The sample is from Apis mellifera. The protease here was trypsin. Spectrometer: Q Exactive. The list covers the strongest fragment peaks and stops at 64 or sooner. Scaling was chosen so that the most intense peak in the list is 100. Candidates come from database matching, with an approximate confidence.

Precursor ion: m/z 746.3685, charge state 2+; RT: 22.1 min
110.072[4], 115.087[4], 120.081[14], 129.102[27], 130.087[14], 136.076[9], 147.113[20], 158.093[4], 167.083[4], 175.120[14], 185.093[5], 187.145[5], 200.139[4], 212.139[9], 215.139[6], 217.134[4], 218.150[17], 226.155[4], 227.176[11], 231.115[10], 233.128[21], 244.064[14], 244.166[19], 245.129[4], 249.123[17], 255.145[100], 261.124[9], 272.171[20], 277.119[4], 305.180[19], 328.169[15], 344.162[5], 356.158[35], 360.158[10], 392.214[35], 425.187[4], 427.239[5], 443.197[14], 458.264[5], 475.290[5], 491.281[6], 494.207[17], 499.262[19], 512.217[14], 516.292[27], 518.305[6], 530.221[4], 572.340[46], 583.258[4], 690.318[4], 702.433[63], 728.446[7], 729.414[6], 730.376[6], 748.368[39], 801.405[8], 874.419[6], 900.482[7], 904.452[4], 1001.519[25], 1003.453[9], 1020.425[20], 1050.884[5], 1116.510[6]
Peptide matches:
1) ETPYTVNDPSQIK 99%
Mods: none
Formula: C65H102N16O24
Calculated mass: 1490.7253 Da
Bond coverage: 6 of 12
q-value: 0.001
Protein: Uncharacterized protein DDB_G0283697 isoform X1 (551555, A0A7M7R803)
Measured neutral mass: 1490.722 Da
Order not fixed by the main ion series: E1-Y4, N7-D8, S10-I12
Fragment annotation: 129.102 [y1-H2O] | 130.087 [y1-NH3] | 136.076 [Imm-Y] | 147.113 [y1] | 458.264 [y4-NH3] | 475.290 [y4] | 572.340 [y5] | 801.405 [y7] | 900.482 [y8] | 1001.519 [y9]